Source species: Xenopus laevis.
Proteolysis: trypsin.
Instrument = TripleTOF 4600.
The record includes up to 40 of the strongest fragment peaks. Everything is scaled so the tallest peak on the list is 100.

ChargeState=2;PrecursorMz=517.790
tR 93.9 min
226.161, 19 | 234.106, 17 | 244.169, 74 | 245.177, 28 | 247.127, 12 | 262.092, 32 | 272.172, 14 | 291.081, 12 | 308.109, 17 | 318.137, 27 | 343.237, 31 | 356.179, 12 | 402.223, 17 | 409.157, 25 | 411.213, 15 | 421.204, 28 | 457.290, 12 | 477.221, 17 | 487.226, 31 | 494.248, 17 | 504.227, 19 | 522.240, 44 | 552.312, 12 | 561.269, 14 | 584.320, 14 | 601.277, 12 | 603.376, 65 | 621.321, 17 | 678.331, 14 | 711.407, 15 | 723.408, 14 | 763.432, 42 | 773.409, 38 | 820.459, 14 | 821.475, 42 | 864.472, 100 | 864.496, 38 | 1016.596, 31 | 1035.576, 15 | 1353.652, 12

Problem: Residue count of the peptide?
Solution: Peptide length = 9 residues.

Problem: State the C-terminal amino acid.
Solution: Lysine [K].

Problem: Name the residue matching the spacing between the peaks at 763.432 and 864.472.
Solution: Peak-to-peak difference 101.040; matches threonine (T), residue mass 101.048.

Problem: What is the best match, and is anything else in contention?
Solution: GITC[+57.0215]FIVPK [99%]

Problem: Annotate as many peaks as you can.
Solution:
mz,ion
244.169,y2
343.237,y3
409.157,internal TC[+57.0215]F
522.240,internal ITC[+57.0215]F
763.432,y6
773.409,b7-H2O
864.472,y7

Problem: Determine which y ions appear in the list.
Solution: y2, y3, y6 and y7.

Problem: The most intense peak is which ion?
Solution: The peak at m/z 864.472 comes from y7, that is, the last 7 residues (TCFIVPK), charge 1+.

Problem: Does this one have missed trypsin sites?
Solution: No missed cleavages.

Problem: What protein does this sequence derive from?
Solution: Short/branched chain specific acyl-CoA dehydrogenase, mitochondrial (LOC494679, Q640G3), residues 237 to 245 (not unique: other genes encoding it, 1).